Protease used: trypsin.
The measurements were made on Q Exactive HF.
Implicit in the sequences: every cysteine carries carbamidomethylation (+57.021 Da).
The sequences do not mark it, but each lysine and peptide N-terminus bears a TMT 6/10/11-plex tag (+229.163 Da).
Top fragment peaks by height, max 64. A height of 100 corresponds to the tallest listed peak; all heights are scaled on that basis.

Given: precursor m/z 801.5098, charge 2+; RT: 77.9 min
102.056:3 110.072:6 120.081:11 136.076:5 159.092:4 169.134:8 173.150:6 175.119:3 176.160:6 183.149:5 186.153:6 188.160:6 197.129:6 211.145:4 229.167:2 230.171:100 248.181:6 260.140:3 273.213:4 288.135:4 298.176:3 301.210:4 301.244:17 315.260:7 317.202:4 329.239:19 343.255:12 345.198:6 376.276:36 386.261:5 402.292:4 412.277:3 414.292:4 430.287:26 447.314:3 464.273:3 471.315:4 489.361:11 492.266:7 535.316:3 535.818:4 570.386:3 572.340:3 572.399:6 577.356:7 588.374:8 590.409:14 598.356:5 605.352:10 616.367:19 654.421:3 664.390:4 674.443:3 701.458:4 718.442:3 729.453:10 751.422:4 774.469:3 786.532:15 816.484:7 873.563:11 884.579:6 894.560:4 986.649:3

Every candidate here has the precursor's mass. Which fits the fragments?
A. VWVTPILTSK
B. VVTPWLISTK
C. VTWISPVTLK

Answer: C
Tally of matched b and y ions: 2 for A, 2 for B and 11 for C.

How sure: 99%
Peak annotations: 376.276 y1 | 489.361 y2 | 590.409 y3 | 786.532 y5 | 873.563 y6 | 986.649 y7 | 329.239 b1 | 430.287 b2 | 616.367 b3 | 729.453 b4 | 816.484 b5 | 572.399 y3-H2O | 412.277 b2-H2O | 598.356 b3-H2O | 301.244 a1 | 402.292 a2 | 588.374 a3 | 701.458 a4 | 169.134 internal PV-CO | 197.129 internal PV | 260.140 internal TW-CO | 288.135 internal TW | 298.176 internal ISP | 159.092 imm(W) | 230.171 intact tag